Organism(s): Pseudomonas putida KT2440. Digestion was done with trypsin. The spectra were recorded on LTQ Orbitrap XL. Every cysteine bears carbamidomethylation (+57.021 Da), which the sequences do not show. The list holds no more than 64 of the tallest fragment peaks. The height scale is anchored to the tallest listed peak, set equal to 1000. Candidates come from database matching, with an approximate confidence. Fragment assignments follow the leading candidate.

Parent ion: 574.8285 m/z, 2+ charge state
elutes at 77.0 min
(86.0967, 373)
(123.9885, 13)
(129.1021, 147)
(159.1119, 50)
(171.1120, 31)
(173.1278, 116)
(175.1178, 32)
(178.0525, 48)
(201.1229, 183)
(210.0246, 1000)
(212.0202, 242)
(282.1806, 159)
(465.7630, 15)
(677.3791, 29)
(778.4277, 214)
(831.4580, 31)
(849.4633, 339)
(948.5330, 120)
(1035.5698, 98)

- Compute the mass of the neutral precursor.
  Evaluating 2 × (m/z − 1.00728) gives 1147.642 Da.

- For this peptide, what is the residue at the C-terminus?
  Lysine, symbol K.

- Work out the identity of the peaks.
  y6 (677.38), y7 (778.43), y8 (849.46), y9 (948.53), y10 (1035.57), b2 (201.12), y1-18 (129.10), y8-18 (831.46), y9-18^2+ (465.76), b3-18 (282.18), a2 (173.13), VA internal (171.11), imm. L/I (86.10)

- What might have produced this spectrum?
  LSVATNTTTLK (very high)

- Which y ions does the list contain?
  y6, y7, y8, y9 and y10.

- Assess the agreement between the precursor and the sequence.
  The expected m/z is 574.8297, making the error -2.1 ppm.

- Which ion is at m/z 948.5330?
  m/z 948.5330 corresponds to y9, i.e. the last 9 residues (VATNTTTLK), charge 1+.